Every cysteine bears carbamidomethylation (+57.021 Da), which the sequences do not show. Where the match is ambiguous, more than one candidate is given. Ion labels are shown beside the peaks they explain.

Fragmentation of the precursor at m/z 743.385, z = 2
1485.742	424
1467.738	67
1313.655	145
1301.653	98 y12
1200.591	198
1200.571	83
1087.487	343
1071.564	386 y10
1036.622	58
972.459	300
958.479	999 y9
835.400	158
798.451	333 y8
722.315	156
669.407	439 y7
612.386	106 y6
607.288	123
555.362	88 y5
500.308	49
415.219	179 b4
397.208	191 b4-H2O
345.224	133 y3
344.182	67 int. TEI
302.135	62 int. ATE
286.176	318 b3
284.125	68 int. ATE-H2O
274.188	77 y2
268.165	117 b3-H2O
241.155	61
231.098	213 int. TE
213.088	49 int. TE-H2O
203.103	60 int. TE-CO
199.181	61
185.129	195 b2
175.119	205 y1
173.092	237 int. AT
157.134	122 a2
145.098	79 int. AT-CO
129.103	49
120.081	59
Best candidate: LATEICEGGPIAVR
Assignment confidence: 90%
PTMs: only the fixed ones
Formula: C63H108N18O21S
Bonds covered: 11 of 13
Protein: Uncharacterized protein (SMACR_05937, A0A8S8ZE80)
Protein positions: 285-298

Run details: The analysed material came from Sordaria macrospora. Experimental condition: material: mycelium; medium: Sordaria Westergaard's medium with 50 nM biotin and 40 mg/L arginine; time: 4 days growth; treatment: biotin boost 10 µM, 30 min; extract: biotin affinity purification (Strep-Tactin). The protease here was trypsin. MS/MS acquired on Q Exactive HF. Fragment peaks have been charge-reduced to 1+ wherever their charge could be determined.